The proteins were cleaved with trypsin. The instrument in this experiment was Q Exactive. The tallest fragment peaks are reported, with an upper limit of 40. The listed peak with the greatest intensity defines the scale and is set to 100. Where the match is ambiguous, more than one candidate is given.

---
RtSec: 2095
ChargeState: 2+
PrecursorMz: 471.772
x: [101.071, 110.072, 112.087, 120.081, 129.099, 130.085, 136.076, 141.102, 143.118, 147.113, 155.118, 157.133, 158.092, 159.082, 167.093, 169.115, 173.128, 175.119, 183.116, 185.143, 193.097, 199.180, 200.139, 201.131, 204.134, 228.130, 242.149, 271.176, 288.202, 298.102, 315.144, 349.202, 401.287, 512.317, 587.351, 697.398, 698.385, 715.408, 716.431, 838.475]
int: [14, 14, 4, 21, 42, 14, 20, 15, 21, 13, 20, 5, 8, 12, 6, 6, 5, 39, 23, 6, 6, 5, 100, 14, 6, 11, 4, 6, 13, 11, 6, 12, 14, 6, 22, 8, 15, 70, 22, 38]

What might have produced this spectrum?
1. NIQE(+57.02)LLR - 90%

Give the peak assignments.
101.071 imm. Q, 112.087 imm. R-NH3, 158.092 y1-NH3, 175.119 y1, 200.139 a2, 242.149 IQ internal, 271.176 y2-NH3, 288.202 y2, 349.202 y5-H2O^2, 401.287 y3, 587.351 y4, 697.398 y5-H2O, 698.385 y5-NH3, 715.408 y5